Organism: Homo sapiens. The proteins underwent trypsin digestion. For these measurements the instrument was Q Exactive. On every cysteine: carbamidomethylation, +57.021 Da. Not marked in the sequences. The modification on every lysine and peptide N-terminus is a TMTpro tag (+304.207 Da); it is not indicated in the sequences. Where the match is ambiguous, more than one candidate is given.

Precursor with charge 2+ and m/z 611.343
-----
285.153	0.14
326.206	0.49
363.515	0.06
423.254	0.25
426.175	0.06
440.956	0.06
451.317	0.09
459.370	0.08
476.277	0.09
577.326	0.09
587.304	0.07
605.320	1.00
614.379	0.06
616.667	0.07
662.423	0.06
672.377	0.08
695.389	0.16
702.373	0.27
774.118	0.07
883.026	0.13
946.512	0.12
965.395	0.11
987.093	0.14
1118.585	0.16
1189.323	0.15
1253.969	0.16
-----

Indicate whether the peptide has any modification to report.
None to report.

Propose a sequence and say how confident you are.
GNEPPPPPL (confident)

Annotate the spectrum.
m/z 326.206: y3
m/z 476.277: b2
m/z 577.326: a3
m/z 587.304: b3-H2O
m/z 605.320: b3
m/z 702.373: b4

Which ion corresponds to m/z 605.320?
m/z 605.320 is b3: the first 3 residues (GNE), charge 1+.

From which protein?
E3 ubiquitin-protein ligase KCMF1 (KCMF1, Q9P0J7), residues 373 to 381.

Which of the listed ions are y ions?
y3.